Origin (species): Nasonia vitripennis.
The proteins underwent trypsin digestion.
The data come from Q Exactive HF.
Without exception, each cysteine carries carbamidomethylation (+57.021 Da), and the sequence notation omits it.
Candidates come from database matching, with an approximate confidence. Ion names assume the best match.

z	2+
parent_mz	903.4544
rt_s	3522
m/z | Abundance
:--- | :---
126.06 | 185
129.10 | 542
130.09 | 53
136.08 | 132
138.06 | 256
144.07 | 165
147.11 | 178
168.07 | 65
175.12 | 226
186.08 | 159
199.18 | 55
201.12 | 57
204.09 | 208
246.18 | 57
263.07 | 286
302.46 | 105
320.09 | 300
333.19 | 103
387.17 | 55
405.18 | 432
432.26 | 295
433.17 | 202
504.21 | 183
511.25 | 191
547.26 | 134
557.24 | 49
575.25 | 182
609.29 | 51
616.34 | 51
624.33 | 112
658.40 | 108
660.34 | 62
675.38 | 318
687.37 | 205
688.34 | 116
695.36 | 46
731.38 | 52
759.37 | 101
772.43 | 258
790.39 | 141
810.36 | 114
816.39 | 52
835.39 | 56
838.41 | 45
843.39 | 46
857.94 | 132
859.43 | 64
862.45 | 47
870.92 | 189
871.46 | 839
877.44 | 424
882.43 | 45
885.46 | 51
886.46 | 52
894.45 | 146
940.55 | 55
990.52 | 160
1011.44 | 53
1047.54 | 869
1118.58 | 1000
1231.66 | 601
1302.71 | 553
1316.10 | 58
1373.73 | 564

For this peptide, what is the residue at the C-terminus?
Arginine, i.e. R.

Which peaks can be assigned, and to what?
y(11) 1118.58
y(10) 1047.54
p-CH4SO 2+ 871.46
y(12) 1231.66
y(14) 1373.73
y(13) 1302.71
a(4) 405.18
y(8) 877.44
y(6) 675.38
b(3) 320.09
y(4) 432.26
b(2) 263.07
y(16) 2+ 772.43
y(1) 175.12
y(14) 2+ 687.37
b(4) 433.17
b(6)-CH4SO 511.25
b(5) 504.21
b(6) 575.25
y(9) 990.52
p-H2O 2+ 894.45
b(7) 688.34
b(7)-CH4SO 624.33
y(3) 333.19
b(8) 759.37
y(8)-H2O 859.43
int(IS) 201.12
a(8) 731.38
b(9) 816.39
y(12) 2+ 616.34
b(6)-H2O 557.24

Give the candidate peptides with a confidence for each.
M(ox)DGIAALAGISDKDVASR [99%]

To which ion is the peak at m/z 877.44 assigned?
The peak at m/z 877.44 is y(8): the last 8 residues (SDKDVASR), charge 1+.

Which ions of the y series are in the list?
y1, y3, y4, y6, y8, y9, y10, y11, y12, y13, y14 and y16.

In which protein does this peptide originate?
Elongation factor 1-delta (100117276, A0A7M7LIX1), residues 216 to 233.